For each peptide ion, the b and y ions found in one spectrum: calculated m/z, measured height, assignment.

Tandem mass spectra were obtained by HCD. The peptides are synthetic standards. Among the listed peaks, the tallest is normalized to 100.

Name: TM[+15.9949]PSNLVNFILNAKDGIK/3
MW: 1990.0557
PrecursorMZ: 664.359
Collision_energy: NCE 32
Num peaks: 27
147.113 24 y1
159.113 2 y3^2
249.090 52 b2
260.197 3 y2
317.218 15 y3
373.214 3 y7^2
429.756 5 y8^2
432.245 8 y4
486.298 3 y9^2
547.218 3 b5
560.340 10 y5
616.854 3 y11^2
631.377 12 y6
660.302 11 b6
666.388 6 y12^2
745.420 31 y7
779.951 8 y14^2
823.467 11 y15^2
858.504 47 y8
866.440 3 b16^2
871.994 100 y16^2
873.413 8 b8
971.588 23 y9
1118.657 13 y10
1232.700 34 y11
1331.768 15 y12
1444.852 3 y13

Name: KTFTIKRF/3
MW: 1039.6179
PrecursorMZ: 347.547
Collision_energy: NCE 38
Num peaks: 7
282.187 4 y4^2
322.187 31 y2
332.711 11 y5^2
450.282 96 y3
563.366 48 y4
664.414 100 y5
811.482 12 y6

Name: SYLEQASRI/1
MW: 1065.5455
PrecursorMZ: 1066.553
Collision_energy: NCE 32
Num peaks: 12
251.103 40 b2
288.203 8 y2
364.187 40 b3
375.235 10 y3
446.272 12 y4
493.229 38 b4
574.331 100 y5
621.288 17 b5
692.325 25 b6
703.373 8 y6
779.357 10 b7
935.458 58 b8

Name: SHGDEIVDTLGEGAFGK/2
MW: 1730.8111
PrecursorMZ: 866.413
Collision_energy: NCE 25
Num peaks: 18
204.134 22 y2
225.098 100 b2
282.120 11 b3
351.203 22 y3
397.147 22 b4
479.261 22 y5
526.189 33 b5
639.273 56 b6
665.325 33 y7
738.342 33 b7
822.897 22 y16^2
853.369 22 b8
879.457 33 y9
994.484 33 y10
1067.500 11 b10
1093.552 44 y11
1206.636 22 y12
1507.728 67 y15

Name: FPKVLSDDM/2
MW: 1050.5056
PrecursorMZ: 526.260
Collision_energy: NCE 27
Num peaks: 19
150.058 75 y1
245.128 11 b2
265.085 50 y2
336.708 2 b6^2
373.223 10 b3
380.112 4 y3
394.221 8 b7^2
451.735 57 b8^2
452.726 54 y8^2
467.144 12 y4
472.292 19 b4
580.228 4 y5
585.376 32 b5
672.408 15 b6
679.297 3 y6
787.435 37 b7
807.392 27 y7
902.462 100 b8
904.444 47 y8

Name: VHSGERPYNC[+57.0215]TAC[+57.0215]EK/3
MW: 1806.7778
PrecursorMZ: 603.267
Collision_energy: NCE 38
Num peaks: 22
147.113 33 y1
237.135 100 b2
276.155 17 y2
324.167 7 b3
436.186 35 y3
507.223 16 y4
510.231 2 b5
520.749 2 b9^2
571.734 2 y9^2
600.764 2 b10^2
608.271 8 y5
649.784 5 y10^2
651.288 2 b11^2
666.332 1 b6
714.306 3 y11^2
742.816 22 y12^2
768.302 8 y6
786.333 83 y13^2
854.862 3 y14^2
882.344 6 y7
1045.408 3 y8
1142.460 10 y9

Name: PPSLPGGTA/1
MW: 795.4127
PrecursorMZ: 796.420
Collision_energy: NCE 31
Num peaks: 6
195.113 7 b2
282.145 27 b3
395.229 90 b4
402.198 100 y5
515.282 17 y6
699.367 19 y8

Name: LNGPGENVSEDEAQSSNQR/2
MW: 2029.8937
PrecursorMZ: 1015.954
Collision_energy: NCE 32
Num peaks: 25
175.119 8 y1
228.134 4 b2
285.156 3 b3
303.178 5 y2
417.220 7 y3
504.252 15 y4
568.273 3 b6
591.284 38 y5
682.315 2 b7
719.343 22 y6
781.384 4 b8
790.380 27 y7
873.880 25 y16^2
902.391 26 y17^2
919.423 26 y8
959.412 1 y18^2
1034.450 30 y9
1163.492 24 y10
1250.524 100 y11
1349.593 22 y12
1463.636 27 y13
1592.678 4 y14
1649.700 5 y15
1746.753 1 y16
1803.774 1 y17

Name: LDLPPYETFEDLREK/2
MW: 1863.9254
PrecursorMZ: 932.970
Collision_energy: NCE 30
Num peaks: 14
229.118 5 b2
342.202 3 b3
545.341 11 y4
665.320 1 y10^2
713.846 10 y11^2
762.372 100 y12^2
818.914 7 y13^2
876.428 4 y14^2
936.479 2 y7
1037.526 5 y8
1166.569 4 y9
1329.632 2 y10
1426.685 21 y11
1523.738 9 y12

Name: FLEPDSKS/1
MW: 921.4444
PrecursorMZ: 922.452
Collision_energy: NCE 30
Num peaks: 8
234.145 7 y2
261.160 19 b2
321.177 20 y3
390.202 10 b3
533.257 100 y5
662.299 7 y6
689.314 5 b6
817.409 7 b7

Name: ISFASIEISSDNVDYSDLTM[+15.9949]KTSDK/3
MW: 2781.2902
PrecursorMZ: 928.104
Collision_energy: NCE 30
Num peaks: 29
147.113 31 y1
201.123 92 b2
262.140 9 y2
348.192 40 b3
349.172 27 y3
419.229 43 b4
450.219 41 y4
470.244 44 y8^2
506.261 27 b5
578.314 32 y5
725.350 32 y6
748.388 25 b7
759.853 9 y13^2
816.875 31 y14^2
826.398 40 y7
874.388 25 y15^2
917.904 55 y16^2
939.482 38 y8
961.420 96 y17^2
1017.962 88 y18^2
1054.509 43 y9
1082.484 100 y19^2
1139.026 25 y20^2
1141.541 69 y10
1150.563 36 b11
1182.542 40 y21^2
1218.060 24 y22^2
1304.604 41 y11
1419.631 69 y12

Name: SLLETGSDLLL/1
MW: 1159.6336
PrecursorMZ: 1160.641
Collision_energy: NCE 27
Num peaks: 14
201.123 10 b2
245.186 3 y2
314.207 18 b3
443.250 24 b4
544.298 21 b5
601.319 14 b6
617.350 3 y6
688.351 17 b7
718.398 23 y7
803.378 86 b8
847.441 7 y8
916.462 100 b9
960.525 5 y9
1029.546 41 b10